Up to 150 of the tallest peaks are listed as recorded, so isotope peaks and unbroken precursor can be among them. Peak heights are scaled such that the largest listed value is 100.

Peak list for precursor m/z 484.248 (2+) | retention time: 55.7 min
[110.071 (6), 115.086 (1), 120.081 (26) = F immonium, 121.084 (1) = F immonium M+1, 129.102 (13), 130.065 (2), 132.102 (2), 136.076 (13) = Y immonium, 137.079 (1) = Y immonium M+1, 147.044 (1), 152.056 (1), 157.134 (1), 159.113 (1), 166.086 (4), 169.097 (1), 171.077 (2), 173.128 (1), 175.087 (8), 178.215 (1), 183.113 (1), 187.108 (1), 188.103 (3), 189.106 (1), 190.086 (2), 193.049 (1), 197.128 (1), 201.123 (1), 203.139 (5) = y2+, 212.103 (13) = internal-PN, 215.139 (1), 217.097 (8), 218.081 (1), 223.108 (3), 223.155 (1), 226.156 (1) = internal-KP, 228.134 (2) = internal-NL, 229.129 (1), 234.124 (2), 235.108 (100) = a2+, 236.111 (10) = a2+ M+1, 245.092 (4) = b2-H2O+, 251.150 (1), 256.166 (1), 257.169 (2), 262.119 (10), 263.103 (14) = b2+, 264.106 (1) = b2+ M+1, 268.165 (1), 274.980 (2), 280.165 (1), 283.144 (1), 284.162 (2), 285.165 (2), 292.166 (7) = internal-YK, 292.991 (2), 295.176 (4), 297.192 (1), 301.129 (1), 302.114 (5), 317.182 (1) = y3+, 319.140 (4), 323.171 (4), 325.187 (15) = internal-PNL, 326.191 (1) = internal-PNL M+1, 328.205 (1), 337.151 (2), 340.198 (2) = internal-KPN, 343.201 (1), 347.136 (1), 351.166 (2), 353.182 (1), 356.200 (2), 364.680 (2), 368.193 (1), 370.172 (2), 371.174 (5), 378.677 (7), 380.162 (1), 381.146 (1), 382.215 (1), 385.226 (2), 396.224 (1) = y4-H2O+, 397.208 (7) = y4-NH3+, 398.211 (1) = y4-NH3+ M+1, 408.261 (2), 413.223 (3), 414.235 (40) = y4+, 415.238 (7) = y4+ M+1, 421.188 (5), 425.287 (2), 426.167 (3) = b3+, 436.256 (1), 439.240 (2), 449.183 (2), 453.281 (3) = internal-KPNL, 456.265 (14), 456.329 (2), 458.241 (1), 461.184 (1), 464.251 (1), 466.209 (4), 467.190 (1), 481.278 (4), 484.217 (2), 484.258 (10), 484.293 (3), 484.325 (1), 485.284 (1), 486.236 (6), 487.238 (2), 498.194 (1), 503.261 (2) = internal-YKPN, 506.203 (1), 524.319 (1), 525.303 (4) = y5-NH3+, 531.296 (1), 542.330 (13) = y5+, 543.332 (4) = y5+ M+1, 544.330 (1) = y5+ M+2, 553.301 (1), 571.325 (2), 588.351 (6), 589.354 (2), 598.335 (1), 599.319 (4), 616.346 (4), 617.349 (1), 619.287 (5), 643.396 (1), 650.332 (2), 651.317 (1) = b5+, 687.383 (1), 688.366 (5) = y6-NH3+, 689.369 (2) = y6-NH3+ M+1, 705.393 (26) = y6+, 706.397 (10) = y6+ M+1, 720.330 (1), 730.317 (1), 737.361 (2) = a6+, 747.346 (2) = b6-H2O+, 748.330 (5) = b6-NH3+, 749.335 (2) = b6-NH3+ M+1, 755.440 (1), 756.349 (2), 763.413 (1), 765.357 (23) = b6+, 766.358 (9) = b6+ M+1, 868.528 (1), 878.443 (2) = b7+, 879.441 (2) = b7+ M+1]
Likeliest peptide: DFYKPNLA
Confidence: confident, 99%
Competing matches: none
Modified residues: none | Calculated monoisotopic mass: 966.4811 Da | Intensity explained: 60% | Cleavages seen: 6 of 7 | Protein's organism: Homo sapiens

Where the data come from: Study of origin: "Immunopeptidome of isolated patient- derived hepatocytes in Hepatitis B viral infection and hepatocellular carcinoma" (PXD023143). Species of origin: Homo sapiens. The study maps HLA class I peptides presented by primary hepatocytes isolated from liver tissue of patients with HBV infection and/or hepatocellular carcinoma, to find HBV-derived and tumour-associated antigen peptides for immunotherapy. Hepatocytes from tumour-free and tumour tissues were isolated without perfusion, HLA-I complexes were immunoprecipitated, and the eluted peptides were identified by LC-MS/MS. Sample conditions: extract: HLA-I bound peptides (immunoprecipitation). Which protease was used? None; the peptides were measured undigested. Instrument and fragmentation method: Orbitrap Fusion Lumos, HCD.